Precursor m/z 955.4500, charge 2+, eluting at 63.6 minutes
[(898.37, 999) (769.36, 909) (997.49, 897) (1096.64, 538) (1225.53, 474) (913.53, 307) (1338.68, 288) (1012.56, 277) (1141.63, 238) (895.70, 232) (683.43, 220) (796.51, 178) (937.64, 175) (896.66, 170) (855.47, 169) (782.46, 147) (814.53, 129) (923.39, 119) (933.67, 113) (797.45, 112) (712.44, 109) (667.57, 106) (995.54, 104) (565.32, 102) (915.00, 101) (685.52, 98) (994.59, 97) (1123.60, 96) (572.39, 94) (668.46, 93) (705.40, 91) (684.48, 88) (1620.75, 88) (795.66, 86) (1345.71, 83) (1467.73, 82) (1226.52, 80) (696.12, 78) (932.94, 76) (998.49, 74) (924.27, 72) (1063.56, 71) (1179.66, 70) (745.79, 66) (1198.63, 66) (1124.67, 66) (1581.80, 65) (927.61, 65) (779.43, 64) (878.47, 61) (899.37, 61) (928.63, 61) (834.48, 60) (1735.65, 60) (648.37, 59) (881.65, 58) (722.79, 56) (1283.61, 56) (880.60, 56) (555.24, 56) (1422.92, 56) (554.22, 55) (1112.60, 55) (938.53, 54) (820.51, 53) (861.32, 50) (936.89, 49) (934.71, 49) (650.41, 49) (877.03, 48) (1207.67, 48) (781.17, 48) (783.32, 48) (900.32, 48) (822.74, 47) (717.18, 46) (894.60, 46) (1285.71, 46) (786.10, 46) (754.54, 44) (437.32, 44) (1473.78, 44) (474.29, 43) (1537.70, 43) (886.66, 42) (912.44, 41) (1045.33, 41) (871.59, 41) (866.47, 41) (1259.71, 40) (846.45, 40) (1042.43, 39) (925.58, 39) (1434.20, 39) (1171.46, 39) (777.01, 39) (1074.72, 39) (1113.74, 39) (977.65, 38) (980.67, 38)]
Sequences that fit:
1) SLQNELEVVEGM[Oxidation]QFDR, 0.99
Modified residues: oxidation on M12
Formula: C80H128N22O30S
Calculated monoisotopic mass: 1908.8887 Da
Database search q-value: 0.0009
Measured neutral mass: 1908.885 Da
Order not fixed by the main ion series: S1-L2, D15-R16
Peaks accounted for: 437.32 -> y(3) | 554.22 -> b(5)-18 | 555.24 -> b(5)-17 | 565.32 -> y(4) | 572.39 -> b(5) | 685.52 -> b(6) | 712.44 -> y(5) | 769.36 -> y(6) | 782.46 -> y(13)-18^2+ | 796.51 -> b(7)-18 | 814.53 -> b(7) | 855.47 -> y(14)^2+ | 898.37 -> y(7) | 899.37 -> y(7) isotope | 913.53 -> b(8) | 994.59 -> b(9)-18 | 995.54 -> b(9)-17 | 997.49 -> y(8) | 998.49 -> y(8) isotope | 1012.56 -> b(9) | 1096.64 -> y(9) | 1123.60 -> b(10)-18 | 1141.63 -> b(10) | 1198.63 -> b(11) | 1207.67 -> y(10)-18 | 1225.53 -> y(10) | 1226.52 -> y(10) isotope | 1338.68 -> y(11) | 1345.71 -> b(12) | 1467.73 -> y(12) | 1473.78 -> b(13) | 1581.80 -> y(13) | 1620.75 -> b(14)

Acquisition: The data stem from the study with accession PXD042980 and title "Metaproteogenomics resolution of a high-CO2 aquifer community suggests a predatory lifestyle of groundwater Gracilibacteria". Digestion protease: trypsin. Instrument: LTQ Orbitrap Elite, CID. Fragments were measured at unit resolution, so match them within 0.5 m/z.